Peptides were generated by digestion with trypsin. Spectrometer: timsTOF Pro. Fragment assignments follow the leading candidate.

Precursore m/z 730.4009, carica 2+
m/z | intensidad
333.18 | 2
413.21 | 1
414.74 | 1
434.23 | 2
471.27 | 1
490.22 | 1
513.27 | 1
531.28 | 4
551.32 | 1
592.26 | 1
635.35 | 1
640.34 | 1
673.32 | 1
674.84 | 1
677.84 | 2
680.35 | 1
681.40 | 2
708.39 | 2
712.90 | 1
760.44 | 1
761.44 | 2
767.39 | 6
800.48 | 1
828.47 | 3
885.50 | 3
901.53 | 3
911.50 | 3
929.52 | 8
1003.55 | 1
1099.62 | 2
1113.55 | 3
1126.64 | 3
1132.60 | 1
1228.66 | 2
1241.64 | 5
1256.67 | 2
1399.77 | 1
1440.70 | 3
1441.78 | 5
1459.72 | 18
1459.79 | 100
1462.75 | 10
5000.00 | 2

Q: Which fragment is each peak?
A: {"333.18": "y3 +EGK", "434.23": "y4 +T", "531.28": "y5 +P", "471.27": "b4", "681.40": "b6 +PI", "828.47": "b7 +F", "414.74": "b7++", "929.52": "b8 +T", "1256.67": "b11 +PTE", "513.27": "y5-H2O", "911.50": "b8-H2O", "800.48": "a7", "901.53": "a8", "1459.79": "precursor"}

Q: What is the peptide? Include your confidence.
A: LSNRPIFTPTEGK
Match probability: 99%

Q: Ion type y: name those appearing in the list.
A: y3, y4 and y5.

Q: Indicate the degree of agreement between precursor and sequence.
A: Calculated m/z: 730.3988; error: +2.9 ppm.

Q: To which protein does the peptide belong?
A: Alpha actinin (EDS130_LOCUS19015, A0A815CIK1, Adineta ricciae), residues 369 to 381 (shared; other genes: 5).